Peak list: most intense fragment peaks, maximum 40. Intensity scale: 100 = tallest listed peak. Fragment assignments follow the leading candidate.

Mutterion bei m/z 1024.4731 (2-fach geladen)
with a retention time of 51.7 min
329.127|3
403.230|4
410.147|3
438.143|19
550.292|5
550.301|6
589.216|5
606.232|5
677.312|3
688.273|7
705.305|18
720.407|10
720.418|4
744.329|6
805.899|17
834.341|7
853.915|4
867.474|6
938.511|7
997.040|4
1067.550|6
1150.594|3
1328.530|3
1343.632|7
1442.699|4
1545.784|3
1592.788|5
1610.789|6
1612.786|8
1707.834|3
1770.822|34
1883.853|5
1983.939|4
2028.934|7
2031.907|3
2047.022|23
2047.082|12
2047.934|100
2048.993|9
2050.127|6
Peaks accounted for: 329.127 (int(C(cam)PA)) | 403.230 (y4) | 410.147 (a3) | 438.143 (b3) | 550.301 (y5) | 606.232 (b5) | 677.312 (a6) | 688.273 (b6-NH3) | 705.305 (b6) | 720.407 (y7) | 805.899 (y15++) | 834.341 (b7) | 867.474 (y8) | 938.511 (y9) | 1067.550 (y10) | 1150.594 (y11-CH4SO) | 1328.530 (b11) | 1343.632 (y12) | 1442.699 (y13) | 1592.788 (y15-H2O) | 1610.789 (y15) | 1770.822 (y16) | 2047.934 (parent)
Assignment: YNC(cam)PAVEM(ox)EAFGLFANAK (0.99)
Calculated mass: 2046.9179 Da
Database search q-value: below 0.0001
Protein match: Uridine phosphorylase (deoD, A0A3M7TEY6)
Location: 173-190
Organism: Chryseobacterium nematophagum
Measured neutral mass: 2046.932 Da
Residues the ladder does not order: Y1-N2, P4-A5, G12-L13, A15-K18

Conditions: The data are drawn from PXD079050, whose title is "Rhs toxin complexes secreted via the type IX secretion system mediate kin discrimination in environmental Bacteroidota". The sample originates from Chryseobacterium nematophagum. Experimental condition: material: culture supernatant (secreted proteins); time: overnight culture; extract: TCA precipitation. Proteins were subjected to digestion with trypsin. Run on timsTOF HT.